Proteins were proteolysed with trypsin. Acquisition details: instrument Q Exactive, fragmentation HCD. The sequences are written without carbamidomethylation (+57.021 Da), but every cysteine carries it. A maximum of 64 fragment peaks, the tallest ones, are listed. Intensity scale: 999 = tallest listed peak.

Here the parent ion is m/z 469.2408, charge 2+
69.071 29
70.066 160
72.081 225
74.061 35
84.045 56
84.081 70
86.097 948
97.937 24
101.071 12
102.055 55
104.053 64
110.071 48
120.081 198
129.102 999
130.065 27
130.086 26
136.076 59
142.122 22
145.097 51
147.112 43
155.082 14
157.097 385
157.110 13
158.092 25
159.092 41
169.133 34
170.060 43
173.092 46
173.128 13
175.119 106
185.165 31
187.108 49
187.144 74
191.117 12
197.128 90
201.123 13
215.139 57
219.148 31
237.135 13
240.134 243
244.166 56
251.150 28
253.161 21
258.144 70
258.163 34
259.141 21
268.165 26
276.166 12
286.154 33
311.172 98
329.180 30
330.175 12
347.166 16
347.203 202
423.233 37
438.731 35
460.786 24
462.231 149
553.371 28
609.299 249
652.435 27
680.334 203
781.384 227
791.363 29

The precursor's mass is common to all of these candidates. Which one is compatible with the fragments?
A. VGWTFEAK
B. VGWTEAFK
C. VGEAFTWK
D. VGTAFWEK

D, sequence VGTAFWEK. How many b and y ions match? 4 for A, 4 for B, 4 for C and 9 for D.

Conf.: almost certain, 98%
Peaks accounted for:
ion	m/z
Imm-V	72.08
Imm-T	74.06
Imm-E-H2O	84.05
Imm-K-NH3	84.08
Imm-E	102.06
Imm-F	120.08
a2	129.10
y1-NH3	130.09
int TA-CO	145.10
y1	147.11
int TA-H2O	155.08
b2	157.10
Imm-W	159.09
int TA	173.09
b3-H2O	240.13
b3	258.14
b4-H2O	311.17
b4	329.18
y3	462.23
y4	609.30
y5	680.33
y6	781.38
b7	791.36